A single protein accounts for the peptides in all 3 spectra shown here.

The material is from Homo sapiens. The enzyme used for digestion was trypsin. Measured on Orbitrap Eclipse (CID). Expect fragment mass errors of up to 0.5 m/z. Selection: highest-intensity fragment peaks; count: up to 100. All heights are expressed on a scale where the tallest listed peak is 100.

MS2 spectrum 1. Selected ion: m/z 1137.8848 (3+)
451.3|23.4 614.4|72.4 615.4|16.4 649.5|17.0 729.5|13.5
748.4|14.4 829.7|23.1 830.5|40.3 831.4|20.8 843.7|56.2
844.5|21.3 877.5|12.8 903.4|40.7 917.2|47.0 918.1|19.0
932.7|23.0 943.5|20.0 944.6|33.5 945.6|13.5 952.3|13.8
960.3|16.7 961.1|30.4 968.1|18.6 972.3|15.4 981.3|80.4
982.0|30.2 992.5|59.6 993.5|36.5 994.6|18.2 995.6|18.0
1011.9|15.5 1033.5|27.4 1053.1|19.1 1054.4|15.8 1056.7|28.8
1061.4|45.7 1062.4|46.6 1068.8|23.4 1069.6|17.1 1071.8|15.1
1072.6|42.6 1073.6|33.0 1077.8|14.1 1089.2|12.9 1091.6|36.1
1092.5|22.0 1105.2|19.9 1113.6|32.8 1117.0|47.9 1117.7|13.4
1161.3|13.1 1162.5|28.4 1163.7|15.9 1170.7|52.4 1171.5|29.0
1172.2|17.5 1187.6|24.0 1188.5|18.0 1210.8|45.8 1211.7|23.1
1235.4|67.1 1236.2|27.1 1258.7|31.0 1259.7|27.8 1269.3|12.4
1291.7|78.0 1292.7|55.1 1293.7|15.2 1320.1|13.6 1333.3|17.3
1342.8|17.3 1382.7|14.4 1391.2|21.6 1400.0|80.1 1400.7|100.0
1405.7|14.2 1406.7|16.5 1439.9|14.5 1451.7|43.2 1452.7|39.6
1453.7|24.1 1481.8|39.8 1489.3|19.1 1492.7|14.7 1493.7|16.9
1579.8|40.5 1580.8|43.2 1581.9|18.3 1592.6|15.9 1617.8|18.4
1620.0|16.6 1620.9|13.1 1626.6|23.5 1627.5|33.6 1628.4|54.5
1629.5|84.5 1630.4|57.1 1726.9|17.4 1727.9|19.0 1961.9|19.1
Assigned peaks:
m/z 451.3: y1+ +K[TMTpro]
m/z 614.4: y2+ +Y
m/z 729.5: y3+ +D
m/z 830.5: y4+ +T
m/z 943.5: y5+ +L
m/z 1072.6: y6+ +E
m/z 1187.6: y7+ +D
m/z 1258.7: y8+ +A
m/z 1405.7: y9+ +F
m/z 1492.7: y10+ +S
m/z 1579.8: y11+ +S
m/z 1726.9: y12+ +F
m/z 932.7: y13++ +H
m/z 981.3: y14++ +P
m/z 1061.4: y15++ +C[Carbamidomethyl]
m/z 1161.3: y17++ +AE
m/z 1210.8: y18++ +V
m/z 649.5: b3+ +[TMTpro]-MVN
m/z 748.4: b4+ +V
m/z 877.5: b5+ +E
m/z 992.5: b6+ +D
m/z 1091.6: b7+ +V
m/z 1451.7: b10+ +AEC[Carbamidomethyl]
m/z 843.7: b12++ +PH
m/z 917.2: b13++ +F
m/z 1077.8: b16++ +SSF
m/z 1170.7: b18++ +AD
m/z 1235.4: b19++ +E
m/z 1400.0: b22++ +LTD
m/z 1162.5: b8+ or b18-NH3++
m/z 1291.7: b20++ or b9+
m/z 615.4: y2+ M+1
m/z 831.4: y4+ M+1
m/z 993.5: b6+ M+1
m/z 1073.6: y6+ M+1
m/z 1092.5: b7+ M+1
m/z 1188.5: y7+ M+1
m/z 1259.7: y8+ M+1
m/z 1452.7: b10+ M+1
m/z 1493.7: y10+ M+1
m/z 1580.8: y11+ M+1
m/z 1727.9: y12+ M+1
Possible peptides:
* [TMTpro]-MVNVEDVAEC[Carbamidomethyl]PHFSSFADELTDYK[TMTpro] [0.99]

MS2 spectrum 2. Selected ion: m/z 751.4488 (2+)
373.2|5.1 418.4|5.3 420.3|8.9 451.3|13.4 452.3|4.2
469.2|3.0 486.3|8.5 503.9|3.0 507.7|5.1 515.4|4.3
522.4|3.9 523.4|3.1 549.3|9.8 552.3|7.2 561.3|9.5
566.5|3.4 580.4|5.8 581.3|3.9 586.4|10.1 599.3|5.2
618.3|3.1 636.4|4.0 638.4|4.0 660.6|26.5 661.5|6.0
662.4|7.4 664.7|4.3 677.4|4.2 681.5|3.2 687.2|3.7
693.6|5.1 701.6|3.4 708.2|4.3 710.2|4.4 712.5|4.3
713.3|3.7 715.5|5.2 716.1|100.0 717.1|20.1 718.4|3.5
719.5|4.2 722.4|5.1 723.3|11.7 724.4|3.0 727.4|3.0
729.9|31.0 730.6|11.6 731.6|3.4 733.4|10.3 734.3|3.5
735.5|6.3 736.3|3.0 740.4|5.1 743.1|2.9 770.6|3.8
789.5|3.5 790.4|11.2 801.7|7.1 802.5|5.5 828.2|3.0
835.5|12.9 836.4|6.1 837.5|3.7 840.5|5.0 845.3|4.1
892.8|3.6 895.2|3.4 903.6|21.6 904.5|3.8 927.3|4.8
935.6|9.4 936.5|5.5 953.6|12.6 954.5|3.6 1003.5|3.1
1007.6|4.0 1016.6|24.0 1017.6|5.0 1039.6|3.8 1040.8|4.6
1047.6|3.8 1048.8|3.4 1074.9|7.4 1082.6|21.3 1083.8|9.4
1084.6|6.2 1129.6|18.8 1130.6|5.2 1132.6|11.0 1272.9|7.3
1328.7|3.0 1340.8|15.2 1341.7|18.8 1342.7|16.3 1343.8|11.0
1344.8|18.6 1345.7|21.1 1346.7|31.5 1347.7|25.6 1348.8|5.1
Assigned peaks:
m/z 373.2: y3+ +PTR
m/z 486.3: y4+ +L
m/z 599.3: y5+ +I
m/z 712.5: y6+ +L
m/z 840.5: y7+ +Q
m/z 953.6: y8+ +I
m/z 1082.6: y9+ +E
m/z 420.3: b1+ +[TMTpro]-D
m/z 549.3: b2+ +E
m/z 662.4: b3+ +I
m/z 790.4: b4+ +Q
m/z 903.6: b5+ +L
m/z 1016.6: b6+ +I
m/z 1129.6: b7+ +L
m/z 935.6: y8-H2O+
m/z 904.5: b5+ M+1
m/z 936.5: y8-H2O+ M+1
m/z 954.5: y8+ M+1
m/z 1017.6: b6+ M+1
m/z 1083.8: y9+ M+1
m/z 1130.6: b7+ M+1
Possible peptides:
* [TMTpro]-DEIQLILPTR [0.99]

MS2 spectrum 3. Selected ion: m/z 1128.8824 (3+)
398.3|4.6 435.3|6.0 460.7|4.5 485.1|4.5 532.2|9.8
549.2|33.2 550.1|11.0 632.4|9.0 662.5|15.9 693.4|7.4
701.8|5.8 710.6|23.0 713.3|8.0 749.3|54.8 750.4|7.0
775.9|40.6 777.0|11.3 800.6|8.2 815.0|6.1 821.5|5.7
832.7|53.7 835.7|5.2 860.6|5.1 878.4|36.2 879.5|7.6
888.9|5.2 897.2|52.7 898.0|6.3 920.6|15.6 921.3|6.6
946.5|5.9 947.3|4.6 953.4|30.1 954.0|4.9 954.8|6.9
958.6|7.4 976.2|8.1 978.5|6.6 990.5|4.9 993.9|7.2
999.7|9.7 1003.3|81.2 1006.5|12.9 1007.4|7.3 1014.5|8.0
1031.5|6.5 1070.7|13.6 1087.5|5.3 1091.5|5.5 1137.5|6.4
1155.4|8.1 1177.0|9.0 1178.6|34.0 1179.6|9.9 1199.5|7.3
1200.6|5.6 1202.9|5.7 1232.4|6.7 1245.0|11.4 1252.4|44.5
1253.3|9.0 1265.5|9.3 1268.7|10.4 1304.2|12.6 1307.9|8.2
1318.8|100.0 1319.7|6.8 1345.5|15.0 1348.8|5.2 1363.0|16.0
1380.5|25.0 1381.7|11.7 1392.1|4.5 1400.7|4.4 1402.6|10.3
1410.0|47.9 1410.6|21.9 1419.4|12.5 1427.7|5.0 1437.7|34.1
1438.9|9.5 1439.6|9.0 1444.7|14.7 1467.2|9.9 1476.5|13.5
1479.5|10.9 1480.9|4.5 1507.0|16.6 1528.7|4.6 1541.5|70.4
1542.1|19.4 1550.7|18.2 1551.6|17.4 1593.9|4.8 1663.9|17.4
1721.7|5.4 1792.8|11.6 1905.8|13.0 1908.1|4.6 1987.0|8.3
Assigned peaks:
m/z 435.3: y3+ +MER
m/z 549.2: y4+ +N
m/z 662.5: y5+ +I
m/z 749.3: y6+ +S
m/z 878.4: y7+ +E
m/z 1006.5: y8+ +Q
m/z 1137.5: y9+ +M
m/z 1252.4: y10+ +D
m/z 1380.5: y11+ +Q
m/z 1479.5: y12+ +V
m/z 1721.7: y14+ +EL
m/z 693.4: b3+ +[TMTpro]-DLC[Carbamidomethyl]
m/z 821.5: b4+ +Q
m/z 920.6: b5+ +V
m/z 1178.6: b7+ +EE
m/z 1265.5: b8+ +S
m/z 1437.7: b10+ +TA
m/z 1550.7: b11+ +L
m/z 775.9: b11++
m/z 1663.9: b12+ +L
m/z 832.7: b12++
m/z 1792.8: b13+ +E
m/z 897.2: b13++
m/z 953.4: b14++ +L
m/z 1003.3: b15++ +V
m/z 1318.8: b20++
m/z 1541.5: b24++
m/z 532.2: y4-NH3+
m/z 1031.5: b6-H2O+
m/z 1410.0: b22-H2O++
m/z 550.1: y4+ M+1
m/z 750.4: y6+ M+1
m/z 879.5: y7+ M+1
m/z 1007.4: y8+ M+1
m/z 1179.6: b7+ M+1
m/z 1253.3: y10+ M+1
m/z 1381.7: y11+ M+1
m/z 1551.6: b11+ M+1
Possible peptides:
* [TMTpro]-DLC[Carbamidomethyl]QVEESTALLELVQDMQESINMER [0.99]

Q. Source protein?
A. Rod cGMP-specific 3',5'-cyclic phosphodiesterase subunit beta (PDE6B, P35913).

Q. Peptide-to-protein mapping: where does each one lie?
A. DLCQVEESTALLELVQDMQESINMER (49-74), MVNVEDVAECPHFSSFADELTDYK (148-171), DEIQLILPTR (461-470).

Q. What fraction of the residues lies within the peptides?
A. 60 of 854 residues (7%).